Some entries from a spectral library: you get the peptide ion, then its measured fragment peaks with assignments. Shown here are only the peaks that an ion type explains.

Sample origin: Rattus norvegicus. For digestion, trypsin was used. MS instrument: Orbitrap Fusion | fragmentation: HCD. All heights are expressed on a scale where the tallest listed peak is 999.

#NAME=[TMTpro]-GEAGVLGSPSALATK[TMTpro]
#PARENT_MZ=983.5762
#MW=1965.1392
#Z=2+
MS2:
305.214 = 439 (tag ion)
362.236 = 231 (b1)
451.320 = 800 (y1)
463.283 = 146 (a2)
491.278 = 491 (b2)
534.321 = 129 (a3)
552.367 = 726 (y2)
562.315 = 405 (b3)
619.337 = 855 (b4)
623.405 = 579 (y3)
690.410 = 433 (a5)
718.405 = 999 (b5)
736.489 = 317 (y4)
831.489 = 430 (b6)
888.510 = 210 (b7)
975.541 = 462 (b8)
991.610 = 450 (y7)
992.613 = 477 (y7 isotope)
1135.664 = 137 (y9)
1248.749 = 146 (y10)
1249.749 = 146 (y10 isotope)
//
Assignment confidence: 99%

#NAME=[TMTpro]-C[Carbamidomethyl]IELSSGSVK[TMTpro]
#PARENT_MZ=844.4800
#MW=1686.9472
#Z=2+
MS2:
305.214 = 288 (tag ion)
437.250 = 217 (a1)
451.320 = 999 (y1)
465.245 = 953 (b1)
550.334 = 254 (a2)
550.388 = 259 (y2)
578.329 = 373 (b2)
637.420 = 210 (y3)
679.375 = 149 (a3)
694.441 = 294 (y4)
707.371 = 901 (b3)
781.473 = 413 (y5)
792.460 = 102 (a4)
820.455 = 560 (b4)
835.475 = 92 (parent-H2O++)
868.505 = 398 (y6)
889.477 = 81 (b5-H2O)
907.487 = 307 (b5)
981.589 = 280 (y7)
994.519 = 111 (b6)
1051.540 = 119 (b7)
1110.632 = 201 (y8)
1120.562 = 110 (b8-H2O)
1138.572 = 297 (b8)
1219.630 = 157 (b9-H2O)
1223.715 = 123 (y9)
1237.642 = 119 (b9)
//
Assignment confidence: 99%

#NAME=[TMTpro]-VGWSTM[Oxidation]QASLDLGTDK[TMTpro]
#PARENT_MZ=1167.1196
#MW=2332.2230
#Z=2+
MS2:
305.214 = 556 (tag ion)
376.288 = 523 (a1)
404.282 = 739 (b1)
451.320 = 999 (y1)
461.304 = 413 (b2)
566.347 = 267 (y2)
619.389 = 343 (a3)
647.384 = 247 (b3)
667.393 = 87 (y3)
724.416 = 360 (y4)
734.415 = 206 (b4)
817.451 = 70 (b5-H2O)
835.463 = 120 (b5)
837.501 = 402 (y5)
918.499 = 99 (b6-CH4SO)
952.525 = 213 (y6)
1046.557 = 115 (b7-CH4SO)
1065.608 = 64 (y7)
1117.594 = 66 (b8-CH4SO)
1152.639 = 135 (y8)
1223.673 = 66 (y9)
1432.733 = 121 (b11-CH4SO)
//
Assignment confidence: 99%

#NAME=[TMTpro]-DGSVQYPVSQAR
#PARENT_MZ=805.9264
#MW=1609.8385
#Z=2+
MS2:
136.076 = 105 (immonium Y)
158.092 = 94 (y1-NH3)
169.134 = 93 (int. PV-CO)
175.119 = 274 (y1)
197.129 = 67 (int. PV)
216.098 = 85 (int. SQ)
229.130 = 71 (y2-NH3)
246.156 = 87 (y2)
284.160 = 66 (int. PVS)
305.214 = 57 (tag ion)
412.219 = 95 (int. PVSQ)
420.241 = 352 (b1)
444.220 = 75 (y4-NH3)
461.246 = 94 (y4)
477.263 = 64 (b2)
536.301 = 75 (a3)
564.295 = 216 (b3)
635.369 = 58 (a4)
640.341 = 151 (y6-NH3)
657.368 = 309 (y6)
663.364 = 161 (b4)
791.422 = 370 (b5)
803.404 = 63 (y7-NH3)
820.431 = 135 (y7)
926.490 = 69 (a6)
948.489 = 91 (y8)
954.486 = 170 (b6)
1047.558 = 60 (y9)
1191.611 = 999 (y11)
//
Assignment confidence: 99%

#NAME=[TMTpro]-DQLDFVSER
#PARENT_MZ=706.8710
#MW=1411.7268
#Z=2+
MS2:
120.081 = 153 (immonium F)
158.092 = 62 (y1-NH3)
175.119 = 488 (y1)
217.082 = 40 (int. SE)
304.162 = 67 (y2)
305.214 = 92 (tag ion)
374.167 = 119 (y3-NH3)
391.193 = 89 (y3)
420.241 = 215 (b1)
490.261 = 37 (y4)
548.300 = 107 (b2)
620.304 = 53 (y5-NH3)
637.330 = 999 (y5)
661.384 = 55 (b3)
752.356 = 66 (y6)
776.411 = 423 (b4)
865.439 = 53 (y7)
923.478 = 166 (b5)
975.488 = 68 (y8-H2O)
976.476 = 71 (y8-NH3)
993.499 = 452 (y8)
1022.546 = 51 (b6)
//
Assignment confidence: 99%

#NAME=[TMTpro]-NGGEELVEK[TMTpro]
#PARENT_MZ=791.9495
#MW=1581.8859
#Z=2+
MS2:
305.214 = 596 (tag ion)
391.262 = 128 (a1)
419.257 = 656 (b1)
451.320 = 999 (y1)
476.279 = 135 (b2)
533.300 = 135 (b3)
562.352 = 123 (y2-H2O)
580.362 = 810 (y2)
634.348 = 153 (a4)
662.343 = 480 (b4)
679.431 = 508 (y3)
782.945 = 147 (parent-H2O++)
783.438 = 257 (parent-NH3++)
876.475 = 177 (a6)
904.469 = 950 (b6)
921.557 = 252 (y5)
1003.537 = 641 (b7)
1132.579 = 453 (b8)
1164.643 = 262 (y8)
//
Assignment confidence: 99%